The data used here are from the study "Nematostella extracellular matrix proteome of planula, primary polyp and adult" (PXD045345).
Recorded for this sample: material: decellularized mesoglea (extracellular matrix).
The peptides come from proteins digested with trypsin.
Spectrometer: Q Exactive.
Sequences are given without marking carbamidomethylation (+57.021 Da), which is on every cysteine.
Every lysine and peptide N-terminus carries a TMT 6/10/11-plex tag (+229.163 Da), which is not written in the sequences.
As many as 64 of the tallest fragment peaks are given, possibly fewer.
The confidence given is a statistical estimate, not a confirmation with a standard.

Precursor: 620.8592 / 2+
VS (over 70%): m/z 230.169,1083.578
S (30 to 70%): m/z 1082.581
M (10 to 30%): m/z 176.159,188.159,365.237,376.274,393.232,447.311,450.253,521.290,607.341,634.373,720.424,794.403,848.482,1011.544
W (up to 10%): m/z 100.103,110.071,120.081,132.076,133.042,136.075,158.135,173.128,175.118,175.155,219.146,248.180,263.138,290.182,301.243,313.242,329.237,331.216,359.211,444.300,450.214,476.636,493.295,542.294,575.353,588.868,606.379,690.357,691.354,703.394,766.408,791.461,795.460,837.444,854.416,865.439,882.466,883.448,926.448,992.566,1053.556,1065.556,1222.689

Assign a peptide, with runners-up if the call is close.
YGALCAK
Confidence: 99%
Alternatives: n/a

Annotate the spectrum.
133.04	Imm-C(cam)
136.08	Imm-Y
230.17	cleaved tag
365.24	a1
376.27	y1
393.23	b1
447.31	y2
450.25	b2
493.30	a3
521.29	b3
606.38	a4
607.34	y3
634.37	b4
703.39	y4-NH3
720.42	y4
766.41	a5
791.46	y5
794.40	b5
837.44	a6
848.48	y6
865.44	b6

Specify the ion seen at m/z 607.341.
The ion y3 gives the peak at m/z 607.341; it corresponds to the last 3 residues (CAK), charge 1+.

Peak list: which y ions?
y1, y2, y3, y4, y5 and y6.

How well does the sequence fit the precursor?
Using the theoretical m/z of 620.8598, one obtains an error of -1.0 ppm.

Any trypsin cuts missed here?
The peptide contains none.